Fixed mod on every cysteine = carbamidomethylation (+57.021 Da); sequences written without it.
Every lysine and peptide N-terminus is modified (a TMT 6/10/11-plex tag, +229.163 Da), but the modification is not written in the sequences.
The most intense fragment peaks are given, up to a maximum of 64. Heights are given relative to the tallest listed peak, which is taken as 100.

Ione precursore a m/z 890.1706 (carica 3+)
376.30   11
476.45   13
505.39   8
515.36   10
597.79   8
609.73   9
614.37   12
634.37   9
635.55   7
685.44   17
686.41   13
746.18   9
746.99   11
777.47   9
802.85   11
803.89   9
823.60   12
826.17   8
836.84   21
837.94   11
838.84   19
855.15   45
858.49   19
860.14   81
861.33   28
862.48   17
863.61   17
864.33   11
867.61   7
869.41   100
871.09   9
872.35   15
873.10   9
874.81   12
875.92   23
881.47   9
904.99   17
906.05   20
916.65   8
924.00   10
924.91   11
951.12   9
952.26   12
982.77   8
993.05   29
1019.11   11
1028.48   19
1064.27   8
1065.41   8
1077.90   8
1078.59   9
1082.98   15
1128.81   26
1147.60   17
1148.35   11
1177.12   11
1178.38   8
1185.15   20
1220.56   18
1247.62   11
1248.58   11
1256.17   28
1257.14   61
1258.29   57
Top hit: ALTVAHELLCNKPEEEK, 0.99
Modified residues: only the fixed ones
Monoisotopic mass: 2667.4874 Da
Precursor mass error: +1.0 ppm
Matched intensity: 16%
Bonds covered: 10 of 16
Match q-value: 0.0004
Taxon: Homo sapiens
Neutral mass: 2667.490 Da
Peaks accounted for:
1028.48  y_13++
685.44  b_5
1147.60  b_16++
904.99  b_12++
1082.98  b_15++
476.45  b_7++
614.37  b_4
376.30  y_1
802.85  y_9++
515.36  b_3
924.00  y_11++
634.37  y_3
505.39  y_2
1077.90  y_14++

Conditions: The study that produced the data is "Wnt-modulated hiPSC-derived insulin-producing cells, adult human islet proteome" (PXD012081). Sample species: Homo sapiens. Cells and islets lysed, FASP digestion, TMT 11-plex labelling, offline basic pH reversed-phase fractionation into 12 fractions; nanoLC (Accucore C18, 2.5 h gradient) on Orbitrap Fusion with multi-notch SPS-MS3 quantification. Digested with trypsin. Recorded with CID fragmentation (instrument: Orbitrap Fusion). Expect fragment mass errors of up to 0.5 m/z.